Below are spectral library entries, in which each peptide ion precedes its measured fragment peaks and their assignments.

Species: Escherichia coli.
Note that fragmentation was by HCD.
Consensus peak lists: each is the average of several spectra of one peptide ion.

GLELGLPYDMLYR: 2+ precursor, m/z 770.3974
110.0704 -- 6
120.0792 -- 12
129.1014 -- 7
136.0739 -- 15 [immonium Y]
143.1160 -- 36 [a2]
147.1114 -- 7
159.0896 -- 10
171.1106 -- 31 [b2]
175.1166 -- 13 [y1]
178.3047 -- 16
178.3250 -- 23
187.1428 -- 7
197.1272 -- 7
215.1368 -- 7
228.1310 -- 10
242.1479 -- 6
265.1163 -- 6
288.2002 -- 5
300.1526 -- 24 [b3]
357.1722 -- 11
368.2138 -- 6
376.1476 -- 7 [int(PYD)]
452.2446 -- 6 [b5-H2O]
470.2569 -- 8 [b5]
481.2980 -- 6
507.1874 -- 6 [int(PYDM)]
582.3011 -- 16 [y4]
757.4409 -- 10
759.3779 -- 8
860.3911 -- 7 [y6]
870.5310 -- 9
957.4382 -- 100 [y7]
1055.6034 -- 9
1070.5286 -- 7 [y8]
1127.5377 -- 33 [y9]
1129.5326 -- 10
1170.6307 -- 12
1240.6077 -- 9 [y10]
1241.6320 -- 7
1372.7186 -- 5
Est. probability: 99%